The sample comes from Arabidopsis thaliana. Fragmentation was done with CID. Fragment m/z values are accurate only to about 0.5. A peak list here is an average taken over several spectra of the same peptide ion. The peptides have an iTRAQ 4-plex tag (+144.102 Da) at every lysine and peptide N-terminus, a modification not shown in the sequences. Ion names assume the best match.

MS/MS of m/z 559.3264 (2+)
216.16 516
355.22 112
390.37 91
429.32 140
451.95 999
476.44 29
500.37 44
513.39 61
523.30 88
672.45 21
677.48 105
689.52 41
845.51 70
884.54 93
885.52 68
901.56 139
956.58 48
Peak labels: y2 +VK at 390.37, y7²⁺ at 451.95, b1 +A at 216.16, y3-H2O at 429.32, y7-H2O at 884.54
Likeliest peptide: APEQTGVK
How sure: high, 85%
PTMs: only the fixed ones
Formula: C43[13C]6H84N12[15N]2O15
Explained intensity: 69%
Backbone bonds with an ion: 2 of 7
Protein's organism: Arabidopsis thaliana